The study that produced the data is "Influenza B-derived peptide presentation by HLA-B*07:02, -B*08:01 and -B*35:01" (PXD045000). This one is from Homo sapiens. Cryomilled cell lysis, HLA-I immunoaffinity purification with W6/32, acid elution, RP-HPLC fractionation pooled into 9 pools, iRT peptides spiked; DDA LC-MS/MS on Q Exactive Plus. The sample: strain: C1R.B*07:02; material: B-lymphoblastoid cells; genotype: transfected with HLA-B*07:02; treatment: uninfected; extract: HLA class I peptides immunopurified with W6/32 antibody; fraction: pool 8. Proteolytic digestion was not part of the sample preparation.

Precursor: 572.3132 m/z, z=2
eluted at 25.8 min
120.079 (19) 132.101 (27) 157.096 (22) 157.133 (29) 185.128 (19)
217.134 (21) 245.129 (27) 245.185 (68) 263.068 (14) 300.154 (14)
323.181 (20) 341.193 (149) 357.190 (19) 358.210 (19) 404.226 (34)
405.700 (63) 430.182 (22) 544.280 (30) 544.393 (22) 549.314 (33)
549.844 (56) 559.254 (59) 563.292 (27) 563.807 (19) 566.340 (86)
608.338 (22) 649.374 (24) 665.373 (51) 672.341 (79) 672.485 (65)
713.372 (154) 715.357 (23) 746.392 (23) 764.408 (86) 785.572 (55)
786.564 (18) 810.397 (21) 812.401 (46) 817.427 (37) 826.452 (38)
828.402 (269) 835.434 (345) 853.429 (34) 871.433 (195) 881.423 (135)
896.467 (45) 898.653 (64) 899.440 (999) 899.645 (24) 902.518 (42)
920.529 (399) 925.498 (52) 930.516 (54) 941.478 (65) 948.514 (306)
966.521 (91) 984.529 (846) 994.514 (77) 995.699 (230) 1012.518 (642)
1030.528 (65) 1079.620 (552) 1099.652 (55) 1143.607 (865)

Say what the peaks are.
{"899.440": "b8", "984.529": "a9", "1012.518": "b9", "828.402": "b7", "713.372": "b6", "341.193": "b3", "881.423": "b8-H2O", "566.340": "b5", "764.408": "b7-CH4SO", "672.341": "internal PKM[Oxidation]DAI", "994.514": "b9-H2O", "245.185": "y2", "405.700": "b7-H2O(2+)", "559.254": "internal PKM[Oxidation]DA", "549.314": "b5-NH3", "132.101": "y1", "649.374": "b6-CH4SO", "157.096": "a2", "810.397": "b7-H2O", "323.181": "b3-H2O", "357.190": "b6(2+)", "300.154": "internal DAI"}

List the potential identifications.
#1 SPRPKM[Oxidation]DAIL: 0.99